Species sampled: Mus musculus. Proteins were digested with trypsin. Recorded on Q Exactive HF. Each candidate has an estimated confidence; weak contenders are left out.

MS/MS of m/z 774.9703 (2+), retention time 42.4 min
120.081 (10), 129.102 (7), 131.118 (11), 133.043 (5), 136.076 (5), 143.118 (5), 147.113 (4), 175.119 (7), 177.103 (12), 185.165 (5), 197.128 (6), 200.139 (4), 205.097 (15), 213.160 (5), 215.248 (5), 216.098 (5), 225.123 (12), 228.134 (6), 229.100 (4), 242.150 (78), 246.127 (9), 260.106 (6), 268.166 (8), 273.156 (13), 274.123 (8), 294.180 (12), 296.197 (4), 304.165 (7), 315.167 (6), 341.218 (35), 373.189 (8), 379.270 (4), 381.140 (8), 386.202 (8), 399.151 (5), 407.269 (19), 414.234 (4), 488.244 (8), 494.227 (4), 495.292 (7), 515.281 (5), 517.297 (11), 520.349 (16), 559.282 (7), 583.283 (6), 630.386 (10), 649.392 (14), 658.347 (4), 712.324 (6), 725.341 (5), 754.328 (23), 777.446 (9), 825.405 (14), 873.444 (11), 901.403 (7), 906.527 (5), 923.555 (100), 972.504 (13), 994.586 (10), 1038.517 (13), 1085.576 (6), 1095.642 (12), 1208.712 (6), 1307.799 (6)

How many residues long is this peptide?
Length: 14 residues.

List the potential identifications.
IQVITAPPVIIEQK
Match probability: 99%

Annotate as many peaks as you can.
129.102 -> y1-H2O; 147.113 -> y1; 185.165 -> VI-CO internal; 197.128 -> PV internal; 200.139 -> QV-CO internal; 213.160 -> VI internal; 225.123 -> b2-NH3; 228.134 -> QV internal; 242.150 -> b2; 294.180 -> PPV internal; 341.218 -> b3; 386.202 -> y3-H2O; 517.297 -> y4; 520.349 -> PPVII internal; 630.386 -> y5; 649.392 -> PPVIIE internal; 906.527 -> y8-NH3; 923.555 -> y8; 994.586 -> y9; 1095.642 -> y10; 1307.799 -> y12

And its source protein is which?
Immunoglobulin superfamily member 10 (Igsf10, Q3V1M1), residues 1806 to 1819.

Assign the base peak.
The signal at m/z 923.555 corresponds to y8, namely the last 8 residues (PPVIIEQK), charge 1+.

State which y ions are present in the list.
y1, y4, y5, y8, y9, y10 and y12.

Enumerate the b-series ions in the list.
b2 and b3.